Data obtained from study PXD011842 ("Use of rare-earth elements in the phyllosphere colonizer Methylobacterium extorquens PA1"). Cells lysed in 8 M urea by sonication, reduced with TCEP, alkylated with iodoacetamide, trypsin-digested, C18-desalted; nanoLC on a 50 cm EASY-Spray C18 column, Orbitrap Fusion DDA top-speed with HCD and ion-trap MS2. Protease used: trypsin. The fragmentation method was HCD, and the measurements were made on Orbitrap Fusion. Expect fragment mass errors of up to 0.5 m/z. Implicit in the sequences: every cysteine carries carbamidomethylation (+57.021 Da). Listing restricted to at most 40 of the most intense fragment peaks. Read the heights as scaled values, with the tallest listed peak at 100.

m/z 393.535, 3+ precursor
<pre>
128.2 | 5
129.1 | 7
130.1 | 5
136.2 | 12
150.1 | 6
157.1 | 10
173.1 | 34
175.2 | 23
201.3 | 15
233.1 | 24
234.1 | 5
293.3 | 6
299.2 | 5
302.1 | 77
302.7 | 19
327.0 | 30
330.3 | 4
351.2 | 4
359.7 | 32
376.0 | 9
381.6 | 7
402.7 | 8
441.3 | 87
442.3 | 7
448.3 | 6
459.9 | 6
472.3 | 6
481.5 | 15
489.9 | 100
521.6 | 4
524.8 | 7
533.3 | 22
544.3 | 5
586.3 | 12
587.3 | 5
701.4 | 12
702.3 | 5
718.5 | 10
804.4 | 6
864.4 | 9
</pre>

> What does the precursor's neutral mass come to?
Using (m/z − 1.00728) × 3, the mass is 1177.583 Da.

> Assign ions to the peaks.
175.2 -> y1 +R, 302.1 -> y5(2+), 718.5 -> y6 +D, 359.7 -> y6(2+), 441.3 -> y7(2+) +Y, 489.9 -> y8(2+) +P, 327.0 -> y8(3+), 533.3 -> y9(2+) +S, 201.3 -> b2 +IS, 586.3 -> y5-NH3, 293.3 -> y5-H2O(2+), 701.4 -> y6-NH3, 864.4 -> y7-NH3, 173.1 -> a2, 136.2 -> Y immonium, 587.3 -> y5-NH3+i, 702.3 -> y6-NH3+i

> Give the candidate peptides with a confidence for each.
ISPYDSNARR
ID confidence: near certain, 99%

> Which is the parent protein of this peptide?
Peptide chain release factor 2 (prfB, A0AAX3W9U9), residues 202 to 211.

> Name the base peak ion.
At m/z 489.9 the ion is y8(2+), which denotes the last 8 residues (PYDSNARR), charge 2+.